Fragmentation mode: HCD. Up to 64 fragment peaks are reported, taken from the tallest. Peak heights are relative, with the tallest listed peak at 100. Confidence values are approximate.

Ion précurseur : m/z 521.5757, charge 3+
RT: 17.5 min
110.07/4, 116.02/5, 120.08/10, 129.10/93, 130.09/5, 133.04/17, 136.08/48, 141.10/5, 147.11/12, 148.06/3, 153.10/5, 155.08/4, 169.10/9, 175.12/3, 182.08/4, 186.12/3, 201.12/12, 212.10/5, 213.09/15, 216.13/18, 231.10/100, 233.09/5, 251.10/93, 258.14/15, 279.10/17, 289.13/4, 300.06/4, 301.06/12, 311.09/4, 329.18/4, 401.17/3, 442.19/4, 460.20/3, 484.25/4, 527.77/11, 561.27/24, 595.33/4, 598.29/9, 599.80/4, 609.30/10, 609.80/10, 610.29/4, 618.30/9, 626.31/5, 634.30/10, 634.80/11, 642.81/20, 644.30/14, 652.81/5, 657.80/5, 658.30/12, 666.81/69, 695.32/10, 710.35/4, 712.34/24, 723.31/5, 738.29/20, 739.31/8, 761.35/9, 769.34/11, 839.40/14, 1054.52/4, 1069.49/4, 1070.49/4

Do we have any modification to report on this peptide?
No, none.

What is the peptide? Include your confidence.
DYSKEDINRPNPD
P(correct): 99%

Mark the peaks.
231.10 -> y2 +PD, 442.19 -> y4 +PN, 598.29 -> y5 +R, 712.34 -> y6 +N, 1069.49 -> y9 +EDI, 642.81 -> y11++ +SK, 279.10 -> b2 +DY, 738.29 -> b6, 561.27 -> b9++ +INR, 666.81 -> b11++ +PN, 213.09 -> y2-H2O, 695.32 -> y6-NH3, 634.30 -> y11-NH3++, 657.80 -> b11-H2O++, 658.30 -> b11-NH3++, 251.10 -> a2, 212.10 -> internal PN, 216.13 -> internal SK, 258.14 -> internal KE, 460.20 -> internal SKED, 136.08 -> imm Y, 634.80 -> y11-NH3++ isotope, 1070.49 -> y9 isotope

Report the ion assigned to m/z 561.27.
m/z 561.27 is due to b9++, that is, the first 9 residues (DYSKEDINR), charge 2+.

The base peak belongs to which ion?
That peak, m/z 231.10, is y2: the last 2 residues (PD), charge 1+.

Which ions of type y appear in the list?
y2, y4, y5, y6, y9 and y11.